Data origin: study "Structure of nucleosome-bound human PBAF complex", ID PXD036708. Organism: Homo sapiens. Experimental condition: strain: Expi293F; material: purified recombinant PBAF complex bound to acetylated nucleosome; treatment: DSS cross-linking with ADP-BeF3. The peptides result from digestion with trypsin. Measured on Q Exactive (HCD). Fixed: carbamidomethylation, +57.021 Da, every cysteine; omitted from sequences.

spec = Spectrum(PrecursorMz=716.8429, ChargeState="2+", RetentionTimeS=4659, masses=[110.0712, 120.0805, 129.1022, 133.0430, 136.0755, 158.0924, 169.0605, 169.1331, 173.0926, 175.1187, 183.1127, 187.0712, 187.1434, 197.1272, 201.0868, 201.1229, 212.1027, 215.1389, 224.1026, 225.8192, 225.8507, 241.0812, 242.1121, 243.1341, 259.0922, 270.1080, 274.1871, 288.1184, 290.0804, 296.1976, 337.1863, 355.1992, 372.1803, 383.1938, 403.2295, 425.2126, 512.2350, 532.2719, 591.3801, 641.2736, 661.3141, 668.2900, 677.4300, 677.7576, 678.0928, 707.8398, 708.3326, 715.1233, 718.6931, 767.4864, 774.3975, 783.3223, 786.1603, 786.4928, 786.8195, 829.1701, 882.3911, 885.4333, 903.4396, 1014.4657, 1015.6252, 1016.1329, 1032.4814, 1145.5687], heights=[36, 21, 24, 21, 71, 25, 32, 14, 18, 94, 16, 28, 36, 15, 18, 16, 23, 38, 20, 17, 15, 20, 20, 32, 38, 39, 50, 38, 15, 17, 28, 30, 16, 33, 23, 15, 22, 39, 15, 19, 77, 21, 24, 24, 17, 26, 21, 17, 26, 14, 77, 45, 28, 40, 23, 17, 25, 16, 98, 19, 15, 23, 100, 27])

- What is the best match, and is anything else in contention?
  EGTLEEIEEEVR (secure, 99%)

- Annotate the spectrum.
  y1-NH3 (158.09); b2-H2O (169.06); y1 (175.12); b2 (187.07); int. TL-CO (187.14); int. TL-H2O (197.13); int. TL (215.14); int. EE-H2O (241.08); int. LE (243.13); int. EE (259.09); b3-H2O (270.11); y2 (274.19); b3 (288.12); b4-H2O (383.19); y3 (403.23); b5-H2O (512.24); y4 (532.27); b6-H2O (641.27); y5 (661.31); precursor-H2O^2 (707.84); precursor-NH3^2 (708.33); y6 (774.40); y7-H2O (885.43); y7 (903.44); y8-H2O (1014.47); y8 (1032.48); y9 (1145.57)